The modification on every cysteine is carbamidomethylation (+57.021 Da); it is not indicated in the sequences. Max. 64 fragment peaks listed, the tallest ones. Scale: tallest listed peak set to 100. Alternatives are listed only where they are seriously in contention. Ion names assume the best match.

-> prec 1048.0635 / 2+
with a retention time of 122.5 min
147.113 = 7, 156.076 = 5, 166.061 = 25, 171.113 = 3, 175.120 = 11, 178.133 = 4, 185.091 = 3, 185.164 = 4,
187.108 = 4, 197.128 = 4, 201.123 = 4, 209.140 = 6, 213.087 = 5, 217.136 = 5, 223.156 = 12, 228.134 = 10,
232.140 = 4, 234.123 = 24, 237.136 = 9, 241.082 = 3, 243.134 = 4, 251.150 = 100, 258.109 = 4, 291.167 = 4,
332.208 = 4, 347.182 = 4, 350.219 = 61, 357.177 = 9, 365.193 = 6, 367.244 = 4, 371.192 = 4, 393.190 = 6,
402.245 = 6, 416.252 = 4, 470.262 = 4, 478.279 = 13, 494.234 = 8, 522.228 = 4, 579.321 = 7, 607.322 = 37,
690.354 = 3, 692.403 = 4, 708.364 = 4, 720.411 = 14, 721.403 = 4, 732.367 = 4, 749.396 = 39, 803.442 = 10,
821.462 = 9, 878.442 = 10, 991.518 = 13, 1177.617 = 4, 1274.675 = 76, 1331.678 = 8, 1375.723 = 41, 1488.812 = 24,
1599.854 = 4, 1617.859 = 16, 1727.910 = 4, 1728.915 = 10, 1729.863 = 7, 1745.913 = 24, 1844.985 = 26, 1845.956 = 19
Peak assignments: GI internal = 171.113, y1 = 175.120, PS internal = 185.091, SV internal = 187.108, HV-CO internal = 209.140, a2 = 223.156, VQ internal = 228.134, y2 = 232.140, HV internal = 237.136, EI internal = 243.134, b2 = 251.150, QE internal = 258.109, b3-H2O = 332.208, b3 = 350.219, VQE internal = 357.177, HVQ internal = 365.193, QEI internal = 371.192, y4 = 402.245, VQEI internal = 470.262, b4 = 478.279, HVQE internal = 494.234, b5 = 607.322, b6 = 720.411, y7-NH3 = 732.367, y7 = 749.396, b7-H2O = 803.442, b7 = 821.462, y8 = 878.442, y9 = 991.518, y11 = 1177.617, y12 = 1274.675, y13 = 1375.723, y14 = 1488.812, y15-H2O = 1599.854, y15 = 1617.859, y16-H2O = 1727.910, y16-NH3 = 1728.915, y16 = 1745.913, y17 = 1844.985, b17-H2O = 1845.956
Peptide matches:
1. IHVQEITPSVIEPSYGIGR [firm]
Modifications: none
Monoisotopic mass: 2094.1110 Da
Precursor mass error: +0.7 ppm
Bonds covered: 13 of 18
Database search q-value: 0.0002
Species: Caenorhabditis elegans

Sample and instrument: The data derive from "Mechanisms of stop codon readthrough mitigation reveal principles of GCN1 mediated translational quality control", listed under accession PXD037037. Species in the dataset: Caenorhabditis elegans and Homo sapiens. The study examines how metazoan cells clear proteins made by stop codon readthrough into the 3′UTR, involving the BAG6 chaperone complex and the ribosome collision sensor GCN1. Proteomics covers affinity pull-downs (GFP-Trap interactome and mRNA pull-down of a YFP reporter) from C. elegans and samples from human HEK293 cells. The digest was prepared with trypsin. Fragmentation: HCD; instrument: Q Exactive HF.